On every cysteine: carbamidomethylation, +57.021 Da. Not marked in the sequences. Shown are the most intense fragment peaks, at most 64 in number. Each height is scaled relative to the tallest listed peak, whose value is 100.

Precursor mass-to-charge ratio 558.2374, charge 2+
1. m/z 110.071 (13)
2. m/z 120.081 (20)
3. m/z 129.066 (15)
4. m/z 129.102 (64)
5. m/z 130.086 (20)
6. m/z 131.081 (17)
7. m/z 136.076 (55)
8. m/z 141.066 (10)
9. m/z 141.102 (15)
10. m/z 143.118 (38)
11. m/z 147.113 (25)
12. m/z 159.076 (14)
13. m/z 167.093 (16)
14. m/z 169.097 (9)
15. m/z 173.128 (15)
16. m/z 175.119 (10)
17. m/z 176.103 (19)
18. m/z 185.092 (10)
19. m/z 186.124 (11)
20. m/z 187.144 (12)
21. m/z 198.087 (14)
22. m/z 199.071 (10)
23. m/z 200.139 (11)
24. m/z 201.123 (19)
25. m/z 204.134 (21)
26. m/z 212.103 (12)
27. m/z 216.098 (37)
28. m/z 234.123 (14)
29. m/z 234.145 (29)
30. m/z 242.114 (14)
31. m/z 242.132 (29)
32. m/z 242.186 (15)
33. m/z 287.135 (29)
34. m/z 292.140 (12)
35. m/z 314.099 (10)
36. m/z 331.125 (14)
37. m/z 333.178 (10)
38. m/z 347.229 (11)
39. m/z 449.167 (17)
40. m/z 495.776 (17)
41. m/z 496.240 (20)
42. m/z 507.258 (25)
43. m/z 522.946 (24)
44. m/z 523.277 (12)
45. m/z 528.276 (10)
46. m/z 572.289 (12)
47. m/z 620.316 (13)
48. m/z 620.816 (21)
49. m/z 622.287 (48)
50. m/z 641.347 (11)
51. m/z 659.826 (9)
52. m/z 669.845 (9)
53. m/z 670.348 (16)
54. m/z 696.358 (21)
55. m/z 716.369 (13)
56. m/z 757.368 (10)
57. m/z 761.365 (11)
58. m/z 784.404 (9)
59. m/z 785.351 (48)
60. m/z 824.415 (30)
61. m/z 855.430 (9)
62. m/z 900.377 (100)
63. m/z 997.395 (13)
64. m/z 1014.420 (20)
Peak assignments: y1 at 147.113; y2 at 234.145; y3 at 347.229; y4 at 507.258; y5 at 622.287; y6 at 785.351; y7 at 900.377; y8 at 1014.420; b2 at 216.098; b3 at 331.125; y1-H2O at 129.102; y1-NH3 at 130.086; y8-NH3 at 997.395; b2-H2O at 198.087; b2-NH3 at 199.071; b3-NH3 at 314.099; Y immonium at 136.076
Assignment: TNDYDCISK
Assignment confidence: almost certain
Formula: C45H70N12O19S
Theoretical neutral mass: 1114.4601 Da
Error: +0.1 ppm
Bond coverage: 8 of 8
Measured neutral mass: 1114.460 Da
Residues the ladder does not order: none

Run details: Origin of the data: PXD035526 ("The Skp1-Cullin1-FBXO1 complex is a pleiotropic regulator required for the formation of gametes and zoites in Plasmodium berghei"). The origin of the sample is Plasmodium berghei anka. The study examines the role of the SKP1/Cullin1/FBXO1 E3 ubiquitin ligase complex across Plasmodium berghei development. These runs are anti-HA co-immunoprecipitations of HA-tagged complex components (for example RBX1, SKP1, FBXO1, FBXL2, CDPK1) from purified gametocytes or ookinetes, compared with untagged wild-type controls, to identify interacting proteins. Formaldehyde-fixed parasites lysed in RIPA, anti-HA magnetic bead immunoprecipitation, on-bead urea reduction/alkylation and trypsin digestion, C18 desalting; nanoLC-ESI-MS/MS DDA on Q Exactive Plus or Orbitrap Fusion Lumos, 90 min C18 gradient. Recorded for this sample: strain: ANKA; extract: anti-HA co-immunoprecipitation.